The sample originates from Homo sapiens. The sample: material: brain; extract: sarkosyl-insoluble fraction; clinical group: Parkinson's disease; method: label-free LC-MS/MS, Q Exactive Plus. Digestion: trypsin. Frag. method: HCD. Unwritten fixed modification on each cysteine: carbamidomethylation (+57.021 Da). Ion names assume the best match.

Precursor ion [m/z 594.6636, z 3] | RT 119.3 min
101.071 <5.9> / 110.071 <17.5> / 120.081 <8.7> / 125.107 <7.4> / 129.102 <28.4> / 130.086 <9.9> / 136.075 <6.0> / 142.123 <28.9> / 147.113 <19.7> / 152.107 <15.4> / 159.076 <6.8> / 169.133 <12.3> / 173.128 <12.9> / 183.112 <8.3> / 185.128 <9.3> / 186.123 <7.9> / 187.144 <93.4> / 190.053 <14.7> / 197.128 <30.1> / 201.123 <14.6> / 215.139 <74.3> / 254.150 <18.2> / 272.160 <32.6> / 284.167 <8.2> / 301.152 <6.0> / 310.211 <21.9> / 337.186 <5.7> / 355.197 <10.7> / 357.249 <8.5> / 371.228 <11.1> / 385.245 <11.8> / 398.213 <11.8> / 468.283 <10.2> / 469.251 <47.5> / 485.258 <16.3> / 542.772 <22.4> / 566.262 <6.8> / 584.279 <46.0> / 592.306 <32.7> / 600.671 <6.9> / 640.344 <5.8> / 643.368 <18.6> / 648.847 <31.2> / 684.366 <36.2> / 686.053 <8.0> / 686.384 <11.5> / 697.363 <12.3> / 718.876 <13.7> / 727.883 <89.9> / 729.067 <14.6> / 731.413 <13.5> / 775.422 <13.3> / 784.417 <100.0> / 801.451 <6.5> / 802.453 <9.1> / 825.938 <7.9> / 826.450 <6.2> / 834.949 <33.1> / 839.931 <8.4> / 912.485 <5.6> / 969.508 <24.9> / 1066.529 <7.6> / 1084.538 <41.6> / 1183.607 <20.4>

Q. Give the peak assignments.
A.
| m/z | ion |
|---|---|
| 147.113 | y1 +K |
| 398.213 | y4 +GGH |
| 469.251 | y5 +A |
| 584.279 | y6 +N[Deamidated] |
| 697.363 | y7 +I |
| 912.485 | y9 +KS |
| 969.508 | y10 +G |
| 485.258 | y10^2 |
| 1084.538 | y11 +D |
| 542.772 | y11^2 |
| 1183.607 | y12 +V |
| 592.306 | y12^2 |
| 648.847 | y13^2 +L |
| 684.366 | y14^2 +A |
| 727.883 | y15^2 +S |
| 784.417 | y16^2 +L |
| 834.949 | y17^2 +T |
| 215.139 | b2 +LT |
| 129.102 | y1-H2O |
| 130.086 | y1-NH3 |
| 1066.529 | y11-H2O |
| 718.876 | y15-H2O^2 |
| 775.422 | y16-H2O^2 |
| 825.938 | y17-H2O^2 |
| 197.128 | b2-H2O |
| 310.211 | b3-H2O |
| 468.283 | b5-H2O |
| 187.144 | a2 |
| 159.076 | int SA |
| 173.128 | int LS-CO |
| 183.112 | int LS-H2O |
| 185.128 | int AL |
| 186.123 | int GK |
| 201.123 | int LS |
| 254.150 | int LSA-H2O |
| 272.160 | int LSA |
| 301.152 | int DGK |
| 371.228 | int SALV |
| 385.245 | int LSAL |
| 110.071 | H immonium |

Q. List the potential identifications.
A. LTLSALVDGKSIN[Deamidated]AGGHK, 0.99

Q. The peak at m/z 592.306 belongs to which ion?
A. The annotation at m/z 592.306 is y12^2, which stands for the last 12 residues (VDGKSINAGGHK), charge 2+.